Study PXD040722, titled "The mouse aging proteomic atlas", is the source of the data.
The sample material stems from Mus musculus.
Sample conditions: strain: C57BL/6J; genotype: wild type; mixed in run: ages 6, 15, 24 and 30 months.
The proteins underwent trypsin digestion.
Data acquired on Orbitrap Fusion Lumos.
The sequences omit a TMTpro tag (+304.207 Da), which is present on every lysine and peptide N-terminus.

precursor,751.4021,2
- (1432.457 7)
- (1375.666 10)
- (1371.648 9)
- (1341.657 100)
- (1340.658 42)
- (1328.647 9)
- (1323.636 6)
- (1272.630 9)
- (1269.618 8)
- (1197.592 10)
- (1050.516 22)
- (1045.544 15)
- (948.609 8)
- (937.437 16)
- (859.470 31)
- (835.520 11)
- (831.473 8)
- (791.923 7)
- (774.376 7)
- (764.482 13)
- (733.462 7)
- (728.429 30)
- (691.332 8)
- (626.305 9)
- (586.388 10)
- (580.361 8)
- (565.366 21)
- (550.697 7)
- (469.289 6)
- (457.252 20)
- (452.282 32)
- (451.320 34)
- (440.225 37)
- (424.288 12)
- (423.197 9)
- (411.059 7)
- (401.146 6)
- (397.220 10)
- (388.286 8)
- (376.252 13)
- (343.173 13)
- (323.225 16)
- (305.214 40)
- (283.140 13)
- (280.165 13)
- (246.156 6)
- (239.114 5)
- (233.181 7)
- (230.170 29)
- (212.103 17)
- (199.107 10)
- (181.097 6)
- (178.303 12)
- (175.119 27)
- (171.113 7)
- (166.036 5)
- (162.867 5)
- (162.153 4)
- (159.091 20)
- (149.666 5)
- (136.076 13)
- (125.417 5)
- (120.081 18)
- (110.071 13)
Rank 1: FLYMWPNAR 0.99
Molecular formula: C66[13C]7H105N15[15N]2O15S | Theoretical neutral mass: 1500.7872 Da | Matched intensity: 43% | Protein match: Methylcrotonoyl-CoA carboxylase beta chain, mitochondrial (Mccc2, Q3ULD5) | Protein's organism: Mus musculus | Precursor neutral mass: 1500.790 Da | Order not shown by the fragments: P6-N7
Assigned peaks:
m/z 120.08: immonium F
m/z 136.08: immonium Y
m/z 159.09: immonium W
m/z 175.12: y1
m/z 246.16: y2
m/z 283.14: int. PNA
m/z 305.21: tag ion
m/z 343.17: y3-NH3
m/z 424.29: a1
m/z 440.23: y4-NH3
m/z 452.28: b1
m/z 457.25: y4
m/z 565.37: b2
m/z 626.31: y5-NH3
m/z 728.43: b3
m/z 774.38: y6
m/z 831.47: a4
m/z 859.47: b4
m/z 937.44: y7
m/z 1045.54: b5
m/z 1050.52: y8